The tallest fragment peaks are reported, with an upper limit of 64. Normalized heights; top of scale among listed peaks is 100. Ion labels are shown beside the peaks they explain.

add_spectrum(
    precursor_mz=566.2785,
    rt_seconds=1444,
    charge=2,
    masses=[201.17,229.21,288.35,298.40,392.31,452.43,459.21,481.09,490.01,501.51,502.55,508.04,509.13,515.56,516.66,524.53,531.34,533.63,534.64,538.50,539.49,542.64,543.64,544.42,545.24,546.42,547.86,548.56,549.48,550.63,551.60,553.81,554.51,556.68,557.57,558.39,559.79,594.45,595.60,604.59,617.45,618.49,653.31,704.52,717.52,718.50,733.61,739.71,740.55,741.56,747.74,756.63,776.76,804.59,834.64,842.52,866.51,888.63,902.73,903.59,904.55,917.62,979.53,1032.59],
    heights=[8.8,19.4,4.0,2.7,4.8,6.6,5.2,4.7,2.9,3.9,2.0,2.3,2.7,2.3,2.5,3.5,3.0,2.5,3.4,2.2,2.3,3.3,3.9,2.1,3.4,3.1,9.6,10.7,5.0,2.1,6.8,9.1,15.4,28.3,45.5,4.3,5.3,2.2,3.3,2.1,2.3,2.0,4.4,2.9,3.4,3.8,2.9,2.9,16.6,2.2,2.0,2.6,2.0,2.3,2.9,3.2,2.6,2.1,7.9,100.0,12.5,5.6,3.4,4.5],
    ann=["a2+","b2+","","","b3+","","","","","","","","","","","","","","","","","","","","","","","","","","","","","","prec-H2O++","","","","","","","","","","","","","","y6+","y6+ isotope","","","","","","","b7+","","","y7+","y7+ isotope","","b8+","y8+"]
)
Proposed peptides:
* VEYSEEELK[+6.0201] 99%
PTMs: a heavy SILAC label on K9
Calculated mass: 1130.5439 Da
Matched intensity: 49%
Bonds covered: 5 of 8
Species: Homo sapiens

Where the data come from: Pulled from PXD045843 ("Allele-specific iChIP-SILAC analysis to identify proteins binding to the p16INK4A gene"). The sample is from Homo sapiens. Sample conditions: strain: HCT116; material: cells; treatment: anti-FLAG immunoprecipitation (iChIP of p16INK4A locus). Peptides were generated by digestion with trypsin. Measured on LTQ Orbitrap Velos (CID). Fragment masses are of low resolution, good to about 0.5 m/z.